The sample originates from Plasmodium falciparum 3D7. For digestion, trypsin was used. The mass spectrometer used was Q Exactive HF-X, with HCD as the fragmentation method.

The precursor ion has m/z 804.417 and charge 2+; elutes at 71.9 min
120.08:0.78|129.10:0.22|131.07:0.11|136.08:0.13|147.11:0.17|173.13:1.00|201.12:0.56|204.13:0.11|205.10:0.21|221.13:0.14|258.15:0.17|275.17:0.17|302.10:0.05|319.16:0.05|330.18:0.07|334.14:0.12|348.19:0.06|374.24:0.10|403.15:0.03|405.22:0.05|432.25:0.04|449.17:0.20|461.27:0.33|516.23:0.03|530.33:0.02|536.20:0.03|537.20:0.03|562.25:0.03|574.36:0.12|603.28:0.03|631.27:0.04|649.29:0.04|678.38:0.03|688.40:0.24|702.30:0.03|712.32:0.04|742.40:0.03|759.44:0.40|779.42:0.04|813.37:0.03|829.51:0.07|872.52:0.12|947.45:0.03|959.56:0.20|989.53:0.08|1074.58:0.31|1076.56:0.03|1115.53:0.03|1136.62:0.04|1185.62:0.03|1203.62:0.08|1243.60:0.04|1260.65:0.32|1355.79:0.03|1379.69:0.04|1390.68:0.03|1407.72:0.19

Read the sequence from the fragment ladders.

The precursor's neutral mass is 1606.819 Da, given m/z 804.417 and charge 2+.

y ions: C-terminus first, starting mass water plus a proton (19.018):
y1 147.11: +128.09 = K
y2 275.17: +128.06 = Q
y3 374.24: +99.07 = V
y4 461.27: +87.03 = S
y5 574.36: +113.09 = L/I
y6 688.40: +114.04 = N
y7 759.44: +71.04 = A
y8 872.52: +113.08 = L/I
y9 959.56: +87.04 = S
y10 1074.58: +115.02 = D
y11 1203.62: +129.04 = E
y12 1260.65: +57.03 = G
y13 1407.72: +147.07 = F
Difference between MH+ and the last y ion: 200.11 = tentatively L/I + S, or T + V, order unknown

In the b series, reading runs from the N-terminus and begins at a proton (1.007):
b2 201.12: +200.11 = tentatively L/I + S, or T + V, order unknown
b3 348.19: +147.07 = F
b4 405.22: +57.03 = G
b6 649.29: +244.07 = tentatively D + E, or M(+15.99) + P, order unknown

Together the steps give [gap 200.11]FGEDSLANLSVQK, with each open stretch written as its mass. Each L may be isoleucine.

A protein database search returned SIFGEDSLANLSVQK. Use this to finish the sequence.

- SI: calculated 200.116, observed 200.11
Total: 1606.820 Da calculated, 1606.819 Da from the precursor.

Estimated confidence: 99%
Matched peaks:
| m/z | ion |
|---|---|
| 147.11 | y1 |
| 275.17 | y2 |
| 374.24 | y3 |
| 461.27 | y4 |
| 574.36 | y5 |
| 688.40 | y6 |
| 759.44 | y7 |
| 872.52 | y8 |
| 959.56 | y9 |
| 1074.58 | y10 |
| 1203.62 | y11 |
| 1260.65 | y12 |
| 1407.72 | y13 |
| 201.12 | b2 |
| 348.19 | b3 |
| 405.22 | b4 |
| 649.29 | b6 |
| 129.10 | y1-18 |
| 258.15 | y2-17 |
| 1185.62 | y11-18 |
| 1390.68 | y13-17 |
| 631.27 | b6-18 |
| 173.13 | a2 |
| 205.10 | internal-FG |
| 302.10 | internal-GED |
| 334.14 | internal-FGE |
| 449.17 | internal-FGED |
| 120.08 | imm. F |